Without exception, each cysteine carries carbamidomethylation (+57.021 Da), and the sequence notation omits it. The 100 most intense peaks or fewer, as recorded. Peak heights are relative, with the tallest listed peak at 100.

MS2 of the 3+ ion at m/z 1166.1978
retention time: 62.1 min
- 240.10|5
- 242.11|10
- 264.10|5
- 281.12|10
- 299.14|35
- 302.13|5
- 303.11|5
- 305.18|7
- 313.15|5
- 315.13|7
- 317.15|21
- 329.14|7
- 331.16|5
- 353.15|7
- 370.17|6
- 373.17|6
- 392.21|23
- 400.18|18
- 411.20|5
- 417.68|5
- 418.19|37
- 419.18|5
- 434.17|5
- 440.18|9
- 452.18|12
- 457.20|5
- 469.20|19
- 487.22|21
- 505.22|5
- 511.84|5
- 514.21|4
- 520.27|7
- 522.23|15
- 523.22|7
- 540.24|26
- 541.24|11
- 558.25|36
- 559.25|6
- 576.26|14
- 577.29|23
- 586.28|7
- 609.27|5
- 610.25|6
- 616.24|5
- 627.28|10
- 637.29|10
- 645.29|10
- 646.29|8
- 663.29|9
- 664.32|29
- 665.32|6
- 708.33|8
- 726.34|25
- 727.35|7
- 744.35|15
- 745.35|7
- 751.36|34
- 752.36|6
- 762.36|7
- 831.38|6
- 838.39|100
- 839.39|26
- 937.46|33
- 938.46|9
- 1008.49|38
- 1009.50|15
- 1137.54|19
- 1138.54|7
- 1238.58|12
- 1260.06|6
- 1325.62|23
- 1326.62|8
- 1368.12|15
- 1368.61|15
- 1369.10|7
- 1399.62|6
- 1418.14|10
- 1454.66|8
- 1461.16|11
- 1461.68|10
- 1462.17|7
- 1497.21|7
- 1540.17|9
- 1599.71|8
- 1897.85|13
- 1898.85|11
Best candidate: STQTSASVSETYSNRPTSSAESTEAVSSSGQSASK (confidence 0.99)
Mods: none; Monoisotopic mass: 3495.5721 Da; Intensity explained: 70%; Organism: Chlamydomonas reinhardtii
Annotated peaks: [(299.14, "b3-H2O"), (302.13, "TEA internal"), (305.18, "y3"), (313.15, "TQT-H2O internal"), (317.15, "b3"), (331.16, "TQT internal"), (373.17, "PTSS internal"), (392.21, "y4"), (400.18, "b4-H2O"), (418.19, "b4"), (487.22, "b5-H2O"), (505.22, "b5"), (520.27, "y5"), (558.25, "b6-H2O"), (559.25, "b6-H2O isotope"), (576.26, "b6"), (577.29, "y6"), (645.29, "b7-H2O"), (646.29, "b7-H2O isotope"), (663.29, "b7"), (664.32, "y7"), (665.32, "y7 isotope"), (744.35, "b8-H2O"), (745.35, "b8-H2O isotope"), (751.36, "y8"), (752.36, "y8 isotope"), (762.36, "b8"), (831.38, "b9-H2O"), (838.39, "y9"), (839.39, "y9 isotope"), (937.46, "y10"), (938.46, "y10 isotope"), (1008.49, "y11"), (1009.50, "y11 isotope"), (1137.54, "y12"), (1138.54, "y12 isotope"), (1238.58, "y13"), (1260.06, "y25++"), (1325.62, "y14"), (1326.62, "y14 isotope"), (1368.12, "y27++"), (1368.61, "y27++ isotope"), (1454.66, "y15"), (1461.16, "y29++"), (1599.71, "b15"), (1897.85, "y20"), (1898.85, "y20 isotope")]

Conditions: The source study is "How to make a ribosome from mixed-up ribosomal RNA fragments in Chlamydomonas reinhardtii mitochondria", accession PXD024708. Sampled organism(s): Chlamydomonas reinhardtii. Digested with trypsin. The experiment used Q Exactive as its mass spectrometer.